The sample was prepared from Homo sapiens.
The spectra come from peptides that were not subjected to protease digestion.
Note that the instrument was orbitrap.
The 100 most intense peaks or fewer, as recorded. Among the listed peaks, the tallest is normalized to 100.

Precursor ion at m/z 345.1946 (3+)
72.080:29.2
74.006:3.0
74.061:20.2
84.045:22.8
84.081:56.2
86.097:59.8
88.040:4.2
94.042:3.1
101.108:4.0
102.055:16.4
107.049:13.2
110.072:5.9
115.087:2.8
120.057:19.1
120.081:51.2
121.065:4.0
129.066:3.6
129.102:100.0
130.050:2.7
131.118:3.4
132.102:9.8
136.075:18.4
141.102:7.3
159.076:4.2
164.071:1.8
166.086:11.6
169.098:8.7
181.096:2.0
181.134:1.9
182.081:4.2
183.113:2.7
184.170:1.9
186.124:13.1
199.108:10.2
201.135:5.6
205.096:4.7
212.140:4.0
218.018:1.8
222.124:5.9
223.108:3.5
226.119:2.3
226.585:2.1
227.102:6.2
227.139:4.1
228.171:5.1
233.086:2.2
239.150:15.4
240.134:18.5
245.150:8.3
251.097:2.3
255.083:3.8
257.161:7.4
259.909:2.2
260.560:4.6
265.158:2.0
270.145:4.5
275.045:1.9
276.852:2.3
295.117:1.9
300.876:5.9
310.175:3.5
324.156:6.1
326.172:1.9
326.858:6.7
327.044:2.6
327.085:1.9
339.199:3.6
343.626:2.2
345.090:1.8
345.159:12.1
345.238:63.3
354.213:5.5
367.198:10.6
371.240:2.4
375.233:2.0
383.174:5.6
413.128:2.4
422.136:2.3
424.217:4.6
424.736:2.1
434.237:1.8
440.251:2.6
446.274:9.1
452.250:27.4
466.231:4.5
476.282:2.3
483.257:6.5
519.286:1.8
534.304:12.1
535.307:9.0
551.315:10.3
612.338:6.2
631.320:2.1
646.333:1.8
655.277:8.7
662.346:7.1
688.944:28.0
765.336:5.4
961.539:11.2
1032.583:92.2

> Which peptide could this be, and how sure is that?
1. KQPEVKTGF (99%)

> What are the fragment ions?
72.080	immonium V
74.061	immonium T
84.045	immonium E-H2O
84.081	immonium K-NH3
101.108	a1
102.055	immonium E
120.081	b2-H2O 2+
166.086	y1
169.098	b3-NH3 2+
205.096	y2-H2O
223.108	y2
239.150	b2-H2O
240.134	b2-NH3
257.161	b2
324.156	y3
326.172	int PEV
354.213	b3
434.237	y4-H2O
452.250	y4
466.231	b4-NH3
483.257	b4
551.315	y5
612.338	int PEVKTG
662.346	y6-H2O

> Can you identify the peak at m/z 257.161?
m/z 257.161 is identified as b2, representing the first 2 residues (KQ), charge 1+.